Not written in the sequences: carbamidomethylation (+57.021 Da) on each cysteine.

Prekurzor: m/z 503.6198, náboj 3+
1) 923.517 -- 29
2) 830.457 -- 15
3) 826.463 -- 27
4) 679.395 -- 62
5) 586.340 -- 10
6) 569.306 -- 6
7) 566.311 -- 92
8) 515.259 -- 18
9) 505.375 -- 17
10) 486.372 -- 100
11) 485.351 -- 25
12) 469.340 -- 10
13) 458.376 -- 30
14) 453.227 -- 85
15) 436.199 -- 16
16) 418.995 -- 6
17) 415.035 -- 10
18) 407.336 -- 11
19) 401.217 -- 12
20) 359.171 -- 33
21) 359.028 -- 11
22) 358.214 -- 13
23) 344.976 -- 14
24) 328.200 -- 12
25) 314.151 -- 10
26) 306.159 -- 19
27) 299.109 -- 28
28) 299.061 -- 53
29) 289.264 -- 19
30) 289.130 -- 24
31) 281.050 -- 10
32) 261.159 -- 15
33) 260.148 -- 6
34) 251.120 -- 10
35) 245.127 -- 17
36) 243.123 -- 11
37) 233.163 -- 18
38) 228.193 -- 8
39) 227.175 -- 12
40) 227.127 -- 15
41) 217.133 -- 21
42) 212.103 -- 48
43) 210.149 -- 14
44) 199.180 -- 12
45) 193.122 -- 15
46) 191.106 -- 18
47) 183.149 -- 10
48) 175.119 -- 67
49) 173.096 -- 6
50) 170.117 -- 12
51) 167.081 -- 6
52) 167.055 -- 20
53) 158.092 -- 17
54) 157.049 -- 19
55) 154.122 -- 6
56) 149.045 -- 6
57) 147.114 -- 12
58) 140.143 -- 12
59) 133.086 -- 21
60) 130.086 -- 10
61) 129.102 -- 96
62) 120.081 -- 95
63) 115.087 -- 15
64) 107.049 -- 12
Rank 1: VKPNFPFLLFMR (firm, 98%)
PTMs: none; Chemical formula: C75H113N17O14S; Calculated mass: 1507.8374 Da; Matched intensity: 41%; Bond coverage: 7 of 11; From protein: G patch domain-containing protein 8 (GPATCH8, Q9UKJ3); Protein positions: 404-415; Protein's organism: Homo sapiens; Measured neutral mass: 1507.838 Da
Peak identities:
ion	m/z
immonium F	120.081
y(1)-NH3	158.092
y(1)	175.119
y(2)-NH3	289.130
y(2)	306.159
int PFL	358.214
int PNF	359.171
y(3)-NH3	436.199
y(3)	453.227
y(4)	566.311
b(5)-NH3	569.306
b(5)	586.340
y(5)	679.395
y(6)	826.463
b(7)	830.457
y(7)	923.517

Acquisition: The specimen is from Homo sapiens. Experimental condition: material: peripheral blood mononuclear cells; treatment: inflammatory stimulation plus dexamethasone; extract: nuclear proteins; method: Q Exactive LC-MS/MS. The digest was prepared with trypsin. Fragmentation type: HCD.